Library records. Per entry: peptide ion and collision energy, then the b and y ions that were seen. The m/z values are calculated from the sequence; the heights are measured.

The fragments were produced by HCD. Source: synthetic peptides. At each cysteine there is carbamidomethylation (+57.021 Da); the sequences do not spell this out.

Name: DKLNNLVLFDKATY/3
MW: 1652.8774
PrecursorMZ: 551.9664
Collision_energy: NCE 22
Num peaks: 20
182.081 39 y1
283.129 5 y2
293.153 5 b5(2+)
349.695 43 b6(2+)
372.682 13 y6(2+)
399.229 36 b7(2+)
429.224 36 y7(2+)
455.771 7 b8(2+)
478.758 7 y8(2+)
482.261 4 y4
585.299 38 b5
597.288 22 y5
686.385 12 b12(2+)
698.383 63 b6
736.909 25 b13(2+)
744.356 58 y6
797.452 46 b7
857.440 100 y7
910.536 12 b8
956.509 16 y8

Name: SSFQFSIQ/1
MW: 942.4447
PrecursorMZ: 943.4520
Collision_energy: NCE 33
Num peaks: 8
147.076 97 y1
175.071 17 b2
260.160 62 y2
322.140 45 b3
450.198 100 b4
494.261 27 y4
597.267 42 b5
684.299 22 b6

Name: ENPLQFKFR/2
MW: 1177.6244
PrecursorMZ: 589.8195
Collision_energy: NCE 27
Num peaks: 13
175.119 6 y1
244.093 14 b2
322.187 7 y2
341.146 2 b3
419.750 2 y6(2+)
450.282 7 y3
454.230 2 b4
468.277 100 y7(2+)
525.298 11 y8(2+)
597.351 18 y4
725.409 22 y5
838.493 8 y6
935.546 39 y7

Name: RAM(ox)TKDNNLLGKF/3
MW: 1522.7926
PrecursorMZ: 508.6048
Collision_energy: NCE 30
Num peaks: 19
166.086 100 y1
294.181 38 y2
351.203 42 y3
360.179 23 b6(2+)
375.181 19 b3
417.200 29 b7(2+)
464.287 44 y4
474.222 33 b8(2+)
476.229 40 b4
530.764 49 b9(2+)
575.317 18 y10(2+)
577.371 16 y5
587.306 53 b10(2+)
604.324 15 b5
615.817 23 b11(2+)
648.834 12 y11(2+)
679.864 53 b12(2+)
719.350 18 b6
920.484 18 y8

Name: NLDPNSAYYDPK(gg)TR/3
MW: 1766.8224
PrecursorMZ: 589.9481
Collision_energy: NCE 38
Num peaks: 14
175.119 9 y1
228.134 9 b2
276.167 4 y2
308.182 12 y4(2+)
343.161 3 b3
518.305 4 y3
615.357 100 y4
712.326 5 b7
730.384 13 y5
893.448 15 y6
1056.511 13 y7
1127.548 7 y8
1214.580 6 y9
1328.623 3 y10

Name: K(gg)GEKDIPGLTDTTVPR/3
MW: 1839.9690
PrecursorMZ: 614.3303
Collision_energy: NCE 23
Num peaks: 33
175.119 1 y1
272.172 13 y2
287.171 1 y5(2+)
336.669 1 b5(2+)
371.240 10 y3
393.211 11 b6(2+)
395.209 11 y7(2+)
429.209 1 b3
441.738 15 b7(2+)
451.751 3 y8(2+)
470.248 20 b8(2+)
472.288 22 y4
526.790 72 b9(2+)
528.788 100 y10(2+)
557.304 2 b4
573.336 33 y5
577.314 42 b10(2+)
585.330 2 y11(2+)
634.828 24 b11(2+)
672.331 5 b5
685.352 15 b12(2+)
688.362 49 y6
735.875 5 b13(2+)
771.412 6 y14(2+)
785.415 72 b6
789.410 63 y7
799.923 1 y15(2+)
902.494 5 y8
939.489 11 b8
959.516 15 y9
1052.573 18 b9
1056.568 13 y10
1153.621 1 b10

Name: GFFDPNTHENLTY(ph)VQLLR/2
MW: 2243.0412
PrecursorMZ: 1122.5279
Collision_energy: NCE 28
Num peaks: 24
175.119 9 y1
205.097 1 b2
288.203 5 y2
352.166 1 b3
401.287 6 y3
467.193 2 b4
529.346 6 y4
628.414 5 y5
733.364 5 y11(2+)
779.336 2 b7
783.887 2 y12(2+)
871.444 7 y6
889.435 100 y14(2+)
916.395 5 b8
946.949 9 y15(2+)
972.491 11 y7
1020.483 5 y16(2+)
1045.437 6 b9
1085.575 7 y8
1199.618 14 y9
1272.564 4 b11
1328.661 8 y10
1465.720 9 y11
1566.768 4 y12

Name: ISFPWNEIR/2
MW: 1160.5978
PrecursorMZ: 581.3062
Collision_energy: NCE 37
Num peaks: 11
175.119 14 y1
201.123 13 b2
288.203 24 y2
407.714 42 y6(2+)
417.246 5 y3
481.248 2 y7(2+)
531.289 31 y4
717.368 45 y5
814.421 100 y6
961.489 13 y7
1048.521 22 y8

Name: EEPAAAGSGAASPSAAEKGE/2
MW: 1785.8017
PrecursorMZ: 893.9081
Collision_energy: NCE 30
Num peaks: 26
259.092 30 b2
333.177 31 y3
356.145 5 b3
427.182 5 b4
462.219 13 y4
498.219 26 b5
533.257 25 y5
569.257 22 b6
604.294 10 y6
626.278 7 b7
691.326 5 y7
713.310 9 b8
764.866 100 y18(2+)
770.332 7 b9
788.378 66 y8
875.411 32 y9
912.406 8 b11
946.448 26 y10
1017.485 9 y11
1074.506 35 y12
1161.538 20 y13
1218.560 64 y14
1289.597 49 y15
1360.634 20 y16
1431.671 7 y17
1528.724 8 y18

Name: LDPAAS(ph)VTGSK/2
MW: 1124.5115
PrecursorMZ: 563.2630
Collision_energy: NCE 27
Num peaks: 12
147.113 3 y1
229.118 19 b2
234.145 1 y2
397.208 1 b4
449.208 100 y9(2+)
468.245 5 b5
506.721 4 y10(2+)
658.281 9 y6
729.318 15 y7
800.355 5 y8
897.408 37 y9
1012.435 4 y10

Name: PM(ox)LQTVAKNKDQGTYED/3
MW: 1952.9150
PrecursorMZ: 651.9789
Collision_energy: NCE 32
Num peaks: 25
134.045 78 y1
245.095 100 b2
263.087 48 y2
358.180 53 b3
426.151 28 y3
486.238 58 b4
500.268 8 b9(2+)
587.286 78 b5
599.273 10 y10(2+)
621.829 28 b11(2+)
634.791 13 y11(2+)
685.858 13 b12(2+)
686.354 47 b6
712.278 8 y6
714.369 12 b13(2+)
734.849 8 y13(2+)
757.391 22 b7
764.893 40 b14(2+)
846.425 38 b15(2+)
855.421 33 y15(2+)
910.946 18 b16(2+)
928.938 12 y16(2+)
1069.443 23 y9
1197.538 10 y10
1268.575 17 y11